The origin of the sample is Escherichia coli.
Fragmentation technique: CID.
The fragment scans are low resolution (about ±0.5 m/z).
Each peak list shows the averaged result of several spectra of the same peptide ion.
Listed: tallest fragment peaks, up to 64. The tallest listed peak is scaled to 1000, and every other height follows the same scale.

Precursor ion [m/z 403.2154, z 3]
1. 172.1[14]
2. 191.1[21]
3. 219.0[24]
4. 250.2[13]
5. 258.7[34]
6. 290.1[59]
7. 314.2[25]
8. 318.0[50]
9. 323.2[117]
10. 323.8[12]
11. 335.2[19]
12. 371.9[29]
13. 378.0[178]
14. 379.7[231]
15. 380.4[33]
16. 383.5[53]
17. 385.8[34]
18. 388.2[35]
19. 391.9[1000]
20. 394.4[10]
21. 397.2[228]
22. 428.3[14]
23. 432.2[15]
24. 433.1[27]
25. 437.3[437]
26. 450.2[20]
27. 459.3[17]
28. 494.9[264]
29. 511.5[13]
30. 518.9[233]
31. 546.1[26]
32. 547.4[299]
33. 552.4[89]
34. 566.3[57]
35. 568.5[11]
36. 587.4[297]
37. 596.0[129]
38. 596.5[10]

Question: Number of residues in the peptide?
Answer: Length: 10 residues.

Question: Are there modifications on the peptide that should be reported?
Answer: The answer is no.

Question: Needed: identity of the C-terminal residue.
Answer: Residue: lysine (K).

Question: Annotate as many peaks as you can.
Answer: {"258.7": "y4(2+)", "314.2": "y5-H2O(2+)", "323.2": "y5(2+)", "379.7": "y6(2+)", "388.2": "y3", "397.2": "precursor-H2O(3+)", "433.1": "b4-NH3", "437.3": "y7(2+)", "518.9": "y8(2+)", "547.4": "y9(2+)"}

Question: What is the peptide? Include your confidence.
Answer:
#1 NGYDLEQLKK [high, 99%]

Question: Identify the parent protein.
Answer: Imidazole glycerol phosphate synthase subunit HisF (hisF, P60664), residues 186 to 195.

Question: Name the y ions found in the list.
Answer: y3, y4, y5, y6, y7, y8 and y9.